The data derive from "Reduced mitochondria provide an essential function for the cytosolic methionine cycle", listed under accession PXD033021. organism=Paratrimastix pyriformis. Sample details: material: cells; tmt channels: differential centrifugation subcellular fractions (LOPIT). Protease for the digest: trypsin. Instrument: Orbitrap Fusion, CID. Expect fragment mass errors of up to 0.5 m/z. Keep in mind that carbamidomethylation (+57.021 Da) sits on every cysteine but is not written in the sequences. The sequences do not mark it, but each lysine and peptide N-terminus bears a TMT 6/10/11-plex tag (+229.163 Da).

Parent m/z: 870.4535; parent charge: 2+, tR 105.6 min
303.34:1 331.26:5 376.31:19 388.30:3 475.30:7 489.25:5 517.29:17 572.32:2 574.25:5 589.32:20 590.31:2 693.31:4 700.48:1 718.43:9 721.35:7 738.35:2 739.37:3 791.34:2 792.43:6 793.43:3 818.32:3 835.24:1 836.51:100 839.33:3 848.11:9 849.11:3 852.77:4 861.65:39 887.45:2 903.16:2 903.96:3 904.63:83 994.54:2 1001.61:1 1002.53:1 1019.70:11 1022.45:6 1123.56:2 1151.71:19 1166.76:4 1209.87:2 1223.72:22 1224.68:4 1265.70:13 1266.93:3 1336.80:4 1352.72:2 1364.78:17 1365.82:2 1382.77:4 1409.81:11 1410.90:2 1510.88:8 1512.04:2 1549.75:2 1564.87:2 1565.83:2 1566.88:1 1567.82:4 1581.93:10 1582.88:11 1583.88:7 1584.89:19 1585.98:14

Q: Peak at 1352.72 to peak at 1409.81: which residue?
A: The separation is 57.09, consistent with glycine (G) at residue mass 57.02.

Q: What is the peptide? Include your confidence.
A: TGEGFDWENVK
Certainty: 99%
Alternatives: -

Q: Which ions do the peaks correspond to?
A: b1 331.26, y1 376.31, b2 388.30, y2 475.30, a3 489.25, b3 517.29, b4 574.25, y3 589.32, y3 isotope 590.31, y4 718.43, b5 721.35, b6-H2O 818.32, b6 836.51, p-H2O²⁺ 861.65, y5-NH3 887.45, y5 904.63, y6 1019.70, b7 1022.45, b8 1151.71, y7 1166.76, y8 1223.72, y8 isotope 1224.68, b9 1265.70, a10 1336.80, y9 1352.72, b10 1364.78, b10 isotope 1365.82, y10 1409.81, y10 isotope 1410.90